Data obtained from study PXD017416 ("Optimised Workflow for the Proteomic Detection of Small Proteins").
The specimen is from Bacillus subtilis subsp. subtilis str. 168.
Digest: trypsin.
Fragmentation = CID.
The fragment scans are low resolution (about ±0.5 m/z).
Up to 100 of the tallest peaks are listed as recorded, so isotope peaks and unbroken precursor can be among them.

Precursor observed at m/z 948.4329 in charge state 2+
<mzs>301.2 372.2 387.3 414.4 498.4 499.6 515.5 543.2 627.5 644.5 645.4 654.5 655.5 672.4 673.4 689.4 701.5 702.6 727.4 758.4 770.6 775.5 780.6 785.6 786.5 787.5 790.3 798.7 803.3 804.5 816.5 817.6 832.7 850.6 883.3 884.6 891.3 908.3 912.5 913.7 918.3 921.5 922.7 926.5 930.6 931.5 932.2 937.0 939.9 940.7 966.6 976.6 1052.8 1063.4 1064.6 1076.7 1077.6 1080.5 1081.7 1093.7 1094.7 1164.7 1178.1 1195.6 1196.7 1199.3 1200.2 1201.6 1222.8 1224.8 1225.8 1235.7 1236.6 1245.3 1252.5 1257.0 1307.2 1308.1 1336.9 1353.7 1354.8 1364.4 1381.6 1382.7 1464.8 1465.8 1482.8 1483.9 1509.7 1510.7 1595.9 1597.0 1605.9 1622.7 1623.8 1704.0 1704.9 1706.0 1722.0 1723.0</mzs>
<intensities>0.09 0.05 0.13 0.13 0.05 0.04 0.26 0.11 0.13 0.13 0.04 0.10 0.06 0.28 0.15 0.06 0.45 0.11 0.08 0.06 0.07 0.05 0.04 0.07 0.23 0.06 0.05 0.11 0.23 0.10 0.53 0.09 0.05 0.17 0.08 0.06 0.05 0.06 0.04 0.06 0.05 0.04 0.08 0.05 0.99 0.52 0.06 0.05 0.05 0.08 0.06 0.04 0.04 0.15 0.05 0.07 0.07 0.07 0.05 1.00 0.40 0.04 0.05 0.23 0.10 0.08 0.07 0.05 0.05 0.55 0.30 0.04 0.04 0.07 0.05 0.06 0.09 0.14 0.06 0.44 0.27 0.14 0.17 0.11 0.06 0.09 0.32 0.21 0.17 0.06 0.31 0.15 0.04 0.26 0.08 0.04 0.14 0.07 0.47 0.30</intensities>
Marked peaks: y3 387.3 | y4 515.5 | y5 644.5 | y6 701.5 | y7 816.5 | y8 930.6 | y9 1093.7 | y10 1224.8 | y11 1353.7 | y12 1482.8 | y13 1595.9 | y13++ 798.7 | b2 301.2 | b3 414.4 | b5 672.4 | b7 966.6 | b8 1080.5 | b9 1195.6 | b11 1381.6 | b12 1509.7 | b13 1622.7 | b14 1722.0 | y4-NH3 498.4 | y5-NH3 627.5 | y8-H2O 912.5 | y9-NH3 1076.7 | y12-H2O 1464.8 | y12-NH3 1465.8 | b5-H2O 654.5 | b10-NH3 1235.7 | b13-NH3 1605.9 | b14-NH3 1704.9 | a6 775.5 | y5 13C 645.4 | b5 13C 673.4 | y6 13C 702.6 | y7 13C 817.6 | y8 13C 931.5 | b8 13C 1081.7 | y9 13C 1094.7 | b9 13C 1196.7 | y10 13C 1225.8 | b10-NH3 13C 1236.6 | y11 13C 1354.8 | b11 13C 1382.7 | y12 13C 1483.9 | b12 13C 1510.7 | y13 13C 1597.0 | b13 13C 1623.8 | b14-NH3 13C 1706.0 | b14 13C 1723.0
Proposed peptides:
1. (+57.02)-GWLEEMYNDGEQLVR (0.80)
Neutral mass: 1894.851 Da